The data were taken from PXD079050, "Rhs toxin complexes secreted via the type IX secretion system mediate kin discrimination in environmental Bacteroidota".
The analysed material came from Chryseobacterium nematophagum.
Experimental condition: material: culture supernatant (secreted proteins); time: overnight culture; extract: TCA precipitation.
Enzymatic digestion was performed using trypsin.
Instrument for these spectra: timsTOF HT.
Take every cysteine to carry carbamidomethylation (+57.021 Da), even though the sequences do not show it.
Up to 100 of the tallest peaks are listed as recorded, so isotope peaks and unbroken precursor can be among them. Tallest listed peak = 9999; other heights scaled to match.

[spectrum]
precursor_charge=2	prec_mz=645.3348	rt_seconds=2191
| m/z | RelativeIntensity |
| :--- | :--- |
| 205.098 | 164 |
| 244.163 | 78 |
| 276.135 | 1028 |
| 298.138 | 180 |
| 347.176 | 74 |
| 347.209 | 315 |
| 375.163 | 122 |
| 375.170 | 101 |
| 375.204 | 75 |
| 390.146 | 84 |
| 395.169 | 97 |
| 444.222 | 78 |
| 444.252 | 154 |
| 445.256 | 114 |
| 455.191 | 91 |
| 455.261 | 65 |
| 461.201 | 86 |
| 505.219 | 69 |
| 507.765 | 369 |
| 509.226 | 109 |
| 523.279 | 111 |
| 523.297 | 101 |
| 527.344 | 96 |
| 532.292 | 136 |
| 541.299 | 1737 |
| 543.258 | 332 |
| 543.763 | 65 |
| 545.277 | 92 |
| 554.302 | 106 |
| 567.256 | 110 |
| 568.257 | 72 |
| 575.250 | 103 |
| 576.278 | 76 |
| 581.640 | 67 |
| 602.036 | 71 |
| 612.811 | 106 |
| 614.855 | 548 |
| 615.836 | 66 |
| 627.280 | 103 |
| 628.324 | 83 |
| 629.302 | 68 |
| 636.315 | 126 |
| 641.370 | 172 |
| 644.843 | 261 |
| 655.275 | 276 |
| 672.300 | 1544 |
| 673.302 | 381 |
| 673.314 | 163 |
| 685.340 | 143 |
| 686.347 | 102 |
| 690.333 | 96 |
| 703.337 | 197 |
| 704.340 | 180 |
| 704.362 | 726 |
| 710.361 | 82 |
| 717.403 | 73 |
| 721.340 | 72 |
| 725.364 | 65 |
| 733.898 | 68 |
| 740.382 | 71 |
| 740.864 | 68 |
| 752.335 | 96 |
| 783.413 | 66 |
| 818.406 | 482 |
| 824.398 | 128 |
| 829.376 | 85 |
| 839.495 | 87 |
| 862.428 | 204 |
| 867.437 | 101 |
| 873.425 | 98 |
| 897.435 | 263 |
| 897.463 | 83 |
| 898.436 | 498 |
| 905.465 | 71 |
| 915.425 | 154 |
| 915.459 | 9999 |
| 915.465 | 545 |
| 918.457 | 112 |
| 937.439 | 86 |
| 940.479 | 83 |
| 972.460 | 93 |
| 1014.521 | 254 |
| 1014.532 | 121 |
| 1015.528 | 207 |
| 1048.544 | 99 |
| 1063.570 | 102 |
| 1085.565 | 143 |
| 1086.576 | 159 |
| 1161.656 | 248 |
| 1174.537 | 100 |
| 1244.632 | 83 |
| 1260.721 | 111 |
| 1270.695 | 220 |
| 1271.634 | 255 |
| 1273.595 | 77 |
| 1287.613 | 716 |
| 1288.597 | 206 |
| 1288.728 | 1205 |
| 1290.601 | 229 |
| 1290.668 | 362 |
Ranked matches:
1. GFAVPNYPAEPK (confidence 0.99)
Elemental formula: C61H88N14O17
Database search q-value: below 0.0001
Annotated peaks:
| m/z | ion |
|---|---|
| 244.163 | y2 +PK |
| 541.299 | y5 +PAE |
| 704.362 | y6 +Y |
| 818.406 | y7 +N |
| 915.459 | y8 +P |
| 1014.521 | y9 +V |
| 507.765 | y9++ |
| 1085.565 | y10 +A |
| 205.098 | b2 +GF |
| 276.135 | b3 +A |
| 375.204 | b4 +V |
| 898.436 | y8-NH3 |
| 347.209 | a4 |
| 298.138 | int(PAE) |
| 375.170 | int(PNY) |
| 461.201 | int(YPAE) |
| 543.258 | int(PNYPA) |
| 672.300 | int(PNYPAE) |
| 673.302 | int(PNYPAE) isotope |
| 1015.528 | y9 isotope |
| 1086.576 | y10 isotope |